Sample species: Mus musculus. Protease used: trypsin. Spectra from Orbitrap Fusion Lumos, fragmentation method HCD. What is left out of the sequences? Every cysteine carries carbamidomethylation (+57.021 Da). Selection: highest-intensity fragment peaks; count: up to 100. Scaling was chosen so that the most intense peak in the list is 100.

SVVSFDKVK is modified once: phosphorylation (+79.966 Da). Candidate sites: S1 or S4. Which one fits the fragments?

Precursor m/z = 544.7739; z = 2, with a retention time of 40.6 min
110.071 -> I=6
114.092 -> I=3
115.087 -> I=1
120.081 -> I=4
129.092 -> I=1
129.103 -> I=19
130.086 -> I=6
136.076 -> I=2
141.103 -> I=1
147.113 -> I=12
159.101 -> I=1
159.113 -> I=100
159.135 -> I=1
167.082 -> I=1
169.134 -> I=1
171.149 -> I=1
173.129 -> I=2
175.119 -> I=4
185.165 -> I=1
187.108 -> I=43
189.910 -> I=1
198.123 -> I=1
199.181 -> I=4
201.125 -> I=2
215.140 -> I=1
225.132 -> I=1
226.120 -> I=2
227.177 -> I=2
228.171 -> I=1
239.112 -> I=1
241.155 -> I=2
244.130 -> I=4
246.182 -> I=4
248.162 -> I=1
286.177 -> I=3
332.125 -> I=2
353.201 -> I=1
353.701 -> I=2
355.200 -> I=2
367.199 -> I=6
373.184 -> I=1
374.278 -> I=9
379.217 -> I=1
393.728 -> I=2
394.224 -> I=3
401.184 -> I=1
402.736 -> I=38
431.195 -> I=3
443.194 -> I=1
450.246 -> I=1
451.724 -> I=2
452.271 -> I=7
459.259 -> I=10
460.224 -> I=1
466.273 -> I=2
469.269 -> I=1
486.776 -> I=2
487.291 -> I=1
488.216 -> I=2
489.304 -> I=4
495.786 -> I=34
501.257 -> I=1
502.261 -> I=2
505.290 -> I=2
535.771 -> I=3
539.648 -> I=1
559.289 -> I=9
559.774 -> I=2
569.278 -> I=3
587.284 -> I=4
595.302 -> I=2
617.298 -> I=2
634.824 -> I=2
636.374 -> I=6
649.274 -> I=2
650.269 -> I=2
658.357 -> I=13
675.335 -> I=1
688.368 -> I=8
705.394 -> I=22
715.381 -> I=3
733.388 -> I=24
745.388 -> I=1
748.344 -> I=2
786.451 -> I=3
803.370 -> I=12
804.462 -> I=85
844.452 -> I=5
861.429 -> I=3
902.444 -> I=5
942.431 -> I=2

Supporting ion data: b2 at 187.108, y6 at 803.370 and y7 at 902.444. Fit: S4, not S1. The site is S4: SVVS(ph)FDKVK.

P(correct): 99%
Identified fragments: immonium F 120.08 | y1-H2O 129.10 | y1-NH3 130.09 | y1 147.11 | a2 159.11 | b2 187.11 | y2-H2O 228.17 | internal DK 244.13 | y2 246.18 | b3 286.18 | y6-H3PO4^2 353.20 | b4-H3PO4 355.20 | y3 374.28 | y7-H3PO4^2 402.74 | y7^2 451.72 | y8-H3PO4^2 452.27 | y4 489.30 | p-H3PO4^2 495.79 | y8^2 501.26 | b5-H3PO4 502.26 | p-H2O^2 535.77 | b6-H3PO4 617.30 | y5 636.37 | y6-H3PO4 705.39 | b7-H3PO4 745.39 | y6 803.37 | y7-H3PO4 804.46 | b8-H3PO4 844.45 | y7 902.44 | b8 942.43